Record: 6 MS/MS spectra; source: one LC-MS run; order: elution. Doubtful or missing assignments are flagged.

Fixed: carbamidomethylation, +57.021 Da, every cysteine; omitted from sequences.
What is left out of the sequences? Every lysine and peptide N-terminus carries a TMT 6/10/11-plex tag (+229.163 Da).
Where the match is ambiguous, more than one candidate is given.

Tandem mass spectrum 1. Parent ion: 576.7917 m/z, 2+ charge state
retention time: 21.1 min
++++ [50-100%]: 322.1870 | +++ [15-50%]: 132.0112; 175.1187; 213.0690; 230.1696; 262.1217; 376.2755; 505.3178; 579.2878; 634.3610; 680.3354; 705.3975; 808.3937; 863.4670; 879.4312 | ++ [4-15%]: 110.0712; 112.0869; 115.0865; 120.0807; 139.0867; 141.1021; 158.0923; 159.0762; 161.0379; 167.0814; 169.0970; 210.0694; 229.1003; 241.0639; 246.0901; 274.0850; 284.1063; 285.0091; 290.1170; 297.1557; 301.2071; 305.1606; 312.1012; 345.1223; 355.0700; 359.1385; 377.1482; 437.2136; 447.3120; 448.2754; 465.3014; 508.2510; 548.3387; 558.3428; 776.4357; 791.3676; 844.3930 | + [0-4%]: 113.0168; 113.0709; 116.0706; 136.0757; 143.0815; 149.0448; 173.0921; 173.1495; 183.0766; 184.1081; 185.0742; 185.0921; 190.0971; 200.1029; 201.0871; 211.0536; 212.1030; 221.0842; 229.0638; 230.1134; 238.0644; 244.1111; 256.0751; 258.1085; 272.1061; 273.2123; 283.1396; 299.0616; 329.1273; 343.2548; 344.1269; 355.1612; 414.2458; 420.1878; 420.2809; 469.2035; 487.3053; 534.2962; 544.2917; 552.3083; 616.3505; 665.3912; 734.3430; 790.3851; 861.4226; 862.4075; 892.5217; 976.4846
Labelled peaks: -
Interpretation: no peptide assigned

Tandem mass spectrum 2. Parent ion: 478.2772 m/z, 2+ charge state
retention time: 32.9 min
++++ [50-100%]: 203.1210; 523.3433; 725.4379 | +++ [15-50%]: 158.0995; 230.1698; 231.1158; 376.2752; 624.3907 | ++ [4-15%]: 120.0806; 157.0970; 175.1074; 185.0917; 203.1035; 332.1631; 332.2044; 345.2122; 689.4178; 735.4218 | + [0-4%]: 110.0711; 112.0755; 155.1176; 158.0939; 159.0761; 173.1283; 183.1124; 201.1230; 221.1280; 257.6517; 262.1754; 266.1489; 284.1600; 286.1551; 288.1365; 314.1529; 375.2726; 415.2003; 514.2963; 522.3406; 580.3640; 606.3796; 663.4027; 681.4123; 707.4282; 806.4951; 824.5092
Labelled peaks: -
Interpretation: no reliable match

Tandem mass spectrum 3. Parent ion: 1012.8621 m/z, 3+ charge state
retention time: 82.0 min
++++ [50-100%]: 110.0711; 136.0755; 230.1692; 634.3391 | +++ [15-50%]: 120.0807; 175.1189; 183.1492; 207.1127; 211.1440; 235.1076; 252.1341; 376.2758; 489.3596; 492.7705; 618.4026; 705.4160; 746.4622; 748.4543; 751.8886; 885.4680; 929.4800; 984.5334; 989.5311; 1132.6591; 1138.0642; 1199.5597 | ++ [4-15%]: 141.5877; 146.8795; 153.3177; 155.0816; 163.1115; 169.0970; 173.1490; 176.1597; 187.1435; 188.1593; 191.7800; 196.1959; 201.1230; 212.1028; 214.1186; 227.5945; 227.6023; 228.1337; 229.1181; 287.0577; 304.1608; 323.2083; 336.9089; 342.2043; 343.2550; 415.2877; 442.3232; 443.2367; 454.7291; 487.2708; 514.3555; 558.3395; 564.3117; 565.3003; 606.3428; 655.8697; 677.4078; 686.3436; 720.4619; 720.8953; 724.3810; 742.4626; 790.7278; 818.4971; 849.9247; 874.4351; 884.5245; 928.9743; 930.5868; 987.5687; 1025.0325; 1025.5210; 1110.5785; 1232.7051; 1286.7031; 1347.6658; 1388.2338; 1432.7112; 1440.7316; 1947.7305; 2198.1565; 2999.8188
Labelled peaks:
y1	175.1189
y2	304.1608
y9	989.5311
y13++	751.8886
y24++	1347.6658
b1	343.2550
b4	558.3395
b5	705.4160
b6	818.4971
imm(F)	120.0807
whole tag	230.1692
Interpretation: IAGSFLPFLDEDRLEDLGVSSLEER (confidence 90%)
Protein: Deoxynucleoside triphosphate triphosphohydrolase SAMHD1 (Samhd1, Q60710); Organism: Mus musculus

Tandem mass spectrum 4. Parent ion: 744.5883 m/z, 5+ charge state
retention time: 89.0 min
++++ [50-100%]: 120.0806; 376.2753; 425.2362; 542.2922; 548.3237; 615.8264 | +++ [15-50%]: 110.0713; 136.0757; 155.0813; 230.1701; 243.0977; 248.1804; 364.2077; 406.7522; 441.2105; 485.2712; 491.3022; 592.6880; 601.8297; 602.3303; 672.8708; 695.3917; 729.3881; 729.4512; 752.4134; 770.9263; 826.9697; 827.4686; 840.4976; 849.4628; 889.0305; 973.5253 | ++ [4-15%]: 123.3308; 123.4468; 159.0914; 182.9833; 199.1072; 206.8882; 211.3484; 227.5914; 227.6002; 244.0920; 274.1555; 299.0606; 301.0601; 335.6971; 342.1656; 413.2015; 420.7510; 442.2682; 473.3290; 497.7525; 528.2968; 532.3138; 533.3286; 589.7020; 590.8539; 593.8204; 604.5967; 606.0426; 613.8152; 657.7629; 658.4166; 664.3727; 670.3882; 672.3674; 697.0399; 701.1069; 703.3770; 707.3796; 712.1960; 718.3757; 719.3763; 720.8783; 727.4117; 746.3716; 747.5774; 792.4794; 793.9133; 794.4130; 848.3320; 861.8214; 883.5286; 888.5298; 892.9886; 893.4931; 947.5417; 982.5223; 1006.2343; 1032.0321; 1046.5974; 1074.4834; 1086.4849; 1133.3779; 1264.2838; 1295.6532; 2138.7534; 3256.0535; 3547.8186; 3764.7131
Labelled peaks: -
Interpretation: unassigned

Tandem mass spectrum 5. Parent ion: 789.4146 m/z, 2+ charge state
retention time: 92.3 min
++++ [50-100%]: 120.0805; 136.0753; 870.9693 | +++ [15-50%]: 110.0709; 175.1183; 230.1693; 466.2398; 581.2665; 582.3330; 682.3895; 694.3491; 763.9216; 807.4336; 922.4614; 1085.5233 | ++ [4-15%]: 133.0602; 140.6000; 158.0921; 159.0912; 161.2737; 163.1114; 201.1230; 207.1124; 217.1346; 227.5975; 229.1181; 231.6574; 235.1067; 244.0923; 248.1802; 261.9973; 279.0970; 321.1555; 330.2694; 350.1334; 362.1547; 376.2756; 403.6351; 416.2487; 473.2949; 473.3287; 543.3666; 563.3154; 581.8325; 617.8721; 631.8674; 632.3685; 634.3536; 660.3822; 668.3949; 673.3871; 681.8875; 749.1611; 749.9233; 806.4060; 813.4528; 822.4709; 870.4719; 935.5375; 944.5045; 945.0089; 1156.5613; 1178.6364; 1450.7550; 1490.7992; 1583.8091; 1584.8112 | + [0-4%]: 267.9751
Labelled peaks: -
Interpretation: not identified

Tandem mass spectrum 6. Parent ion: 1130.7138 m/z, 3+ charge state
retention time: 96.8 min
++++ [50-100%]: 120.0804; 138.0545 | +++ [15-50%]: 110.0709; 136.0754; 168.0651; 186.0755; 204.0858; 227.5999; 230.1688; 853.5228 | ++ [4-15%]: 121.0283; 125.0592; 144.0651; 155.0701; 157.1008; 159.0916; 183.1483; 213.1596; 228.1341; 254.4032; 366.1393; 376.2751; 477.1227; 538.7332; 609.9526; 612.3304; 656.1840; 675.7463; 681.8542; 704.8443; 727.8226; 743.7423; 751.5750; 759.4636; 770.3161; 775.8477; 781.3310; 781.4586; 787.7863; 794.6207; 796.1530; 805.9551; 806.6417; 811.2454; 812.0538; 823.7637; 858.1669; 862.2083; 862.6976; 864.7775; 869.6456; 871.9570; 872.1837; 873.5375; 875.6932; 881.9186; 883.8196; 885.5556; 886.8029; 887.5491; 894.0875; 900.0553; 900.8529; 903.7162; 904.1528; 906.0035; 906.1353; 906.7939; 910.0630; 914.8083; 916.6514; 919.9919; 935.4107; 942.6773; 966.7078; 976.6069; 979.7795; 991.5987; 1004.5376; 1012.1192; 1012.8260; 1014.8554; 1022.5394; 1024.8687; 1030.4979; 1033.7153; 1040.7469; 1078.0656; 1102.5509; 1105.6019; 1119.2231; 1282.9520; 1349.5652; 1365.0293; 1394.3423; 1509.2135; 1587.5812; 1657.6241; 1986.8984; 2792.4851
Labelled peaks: -
Interpretation: no reliable match

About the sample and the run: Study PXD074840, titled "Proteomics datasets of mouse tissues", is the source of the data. organism=Mus musculus. The sample: strain: C57BL/6N; sex: male and female mixed in TMT set. Cleaved with trypsin. The spectra come from Orbitrap Exploris 240, and fragmentation was by HCD.